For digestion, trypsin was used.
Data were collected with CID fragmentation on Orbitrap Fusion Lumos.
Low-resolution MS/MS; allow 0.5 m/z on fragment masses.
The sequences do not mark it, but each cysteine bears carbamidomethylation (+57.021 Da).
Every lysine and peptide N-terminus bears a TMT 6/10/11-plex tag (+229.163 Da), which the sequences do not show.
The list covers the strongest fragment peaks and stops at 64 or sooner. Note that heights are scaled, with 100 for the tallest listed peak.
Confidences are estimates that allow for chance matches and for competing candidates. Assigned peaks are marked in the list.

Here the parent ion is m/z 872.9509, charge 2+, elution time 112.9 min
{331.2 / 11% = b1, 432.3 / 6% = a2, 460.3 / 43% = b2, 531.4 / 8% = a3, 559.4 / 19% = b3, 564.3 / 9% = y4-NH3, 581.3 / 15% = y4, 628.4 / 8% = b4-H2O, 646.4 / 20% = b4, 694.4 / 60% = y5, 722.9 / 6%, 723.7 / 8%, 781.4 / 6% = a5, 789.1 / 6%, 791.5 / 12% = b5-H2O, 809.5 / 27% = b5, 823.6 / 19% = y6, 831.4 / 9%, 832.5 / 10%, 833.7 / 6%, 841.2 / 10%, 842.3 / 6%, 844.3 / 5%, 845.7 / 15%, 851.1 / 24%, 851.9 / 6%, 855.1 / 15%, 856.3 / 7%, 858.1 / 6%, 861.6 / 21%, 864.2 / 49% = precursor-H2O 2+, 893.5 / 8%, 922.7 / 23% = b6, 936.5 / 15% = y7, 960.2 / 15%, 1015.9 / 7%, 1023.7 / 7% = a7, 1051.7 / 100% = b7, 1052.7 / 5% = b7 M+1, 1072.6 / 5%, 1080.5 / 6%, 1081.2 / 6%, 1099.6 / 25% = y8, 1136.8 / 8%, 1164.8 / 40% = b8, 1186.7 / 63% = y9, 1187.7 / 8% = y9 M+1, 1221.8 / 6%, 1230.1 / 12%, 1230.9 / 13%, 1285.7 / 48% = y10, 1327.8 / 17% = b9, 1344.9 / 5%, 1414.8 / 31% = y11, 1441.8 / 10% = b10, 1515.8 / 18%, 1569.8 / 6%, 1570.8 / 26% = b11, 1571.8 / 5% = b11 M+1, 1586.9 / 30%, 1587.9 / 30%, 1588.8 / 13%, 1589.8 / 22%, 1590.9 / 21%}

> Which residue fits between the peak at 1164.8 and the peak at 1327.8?
Here the gap is 163.0, a match for tyrosine (Y) with its residue mass of 163.1.

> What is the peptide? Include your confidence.
TEVSYLEIYNER [99%]

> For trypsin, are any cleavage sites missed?
No.